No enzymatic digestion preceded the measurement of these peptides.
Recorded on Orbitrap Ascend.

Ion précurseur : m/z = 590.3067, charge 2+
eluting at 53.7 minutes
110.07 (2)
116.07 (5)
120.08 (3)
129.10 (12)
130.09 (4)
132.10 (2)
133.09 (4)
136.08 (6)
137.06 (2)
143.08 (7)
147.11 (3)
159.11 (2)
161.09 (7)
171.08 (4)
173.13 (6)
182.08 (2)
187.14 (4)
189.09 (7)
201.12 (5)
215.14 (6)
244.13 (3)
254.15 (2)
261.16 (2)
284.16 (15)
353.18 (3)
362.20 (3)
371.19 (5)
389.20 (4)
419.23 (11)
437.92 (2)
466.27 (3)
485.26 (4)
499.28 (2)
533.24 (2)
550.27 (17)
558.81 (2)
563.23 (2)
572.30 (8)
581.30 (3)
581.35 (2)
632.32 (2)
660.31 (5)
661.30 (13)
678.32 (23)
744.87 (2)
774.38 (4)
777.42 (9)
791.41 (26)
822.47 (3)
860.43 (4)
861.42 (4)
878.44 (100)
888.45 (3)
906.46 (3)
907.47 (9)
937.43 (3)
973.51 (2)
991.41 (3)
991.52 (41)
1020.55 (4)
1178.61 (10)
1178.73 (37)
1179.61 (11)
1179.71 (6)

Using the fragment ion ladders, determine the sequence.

A neutral mass of 1178.599 Da follows from the precursor at m/z 590.3067 with charge 2+.

Reading the y ions from the C-terminus, with water plus a proton (19.018) as the start:
y1 147.11: +128.09 = K
y2 261.16: +114.05 = N
y3 362.20: +101.04 = T
y4 419.23: +57.03 = G
y5 550.27: +131.04 = M
y6 678.32: +128.05 = Q
y7 791.41: +113.09 = L/I
y8 878.44: +87.03 = S
y9 991.52: +113.08 = L/I
Remainder from the last y ion to MH+: 188.09 = a gap that may be S + T (this step gives no order)

From a start of one proton (1.007), the b ions read from the N-terminal end:
b2 189.09: +188.08 = a gap that may be S + T (this step gives no order)
b4 389.20: +200.11 = a gap that may be L/I + S, or T + V (this step gives no order)

What the steps support is <gap 188.08>LSLQMGTNK; they leave the rest open. Each L may be isoleucine.

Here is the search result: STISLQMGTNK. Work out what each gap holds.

Gap 188.08 -> ST (188.080)
Its calculated mass is 1178.597 Da, and the precursor gives 1178.599.

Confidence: confident
Peak assignments: 147.11 y1; 261.16 y2; 362.20 y3; 419.23 y4; 550.27 y5; 678.32 y6; 791.41 y7; 878.44 y8; 991.52 y9; 189.09 b2; 389.20 b4; 129.10 y1-H2O; 130.09 y1-NH3; 244.13 y2-NH3; 533.24 y5-NH3; 660.31 y6-H2O; 661.30 y6-NH3; 774.38 y7-NH3; 860.43 y8-H2O; 973.51 y9-H2O; 171.08 b2-H2O; 284.16 b3-H2O; 371.19 b4-H2O; 161.09 a2; 581.30 precursor-H2O²⁺; 1179.61 precursor; 173.13 int(IS-CO); 187.14 int(TI-CO); 201.12 int(IS); 215.14 int(TI)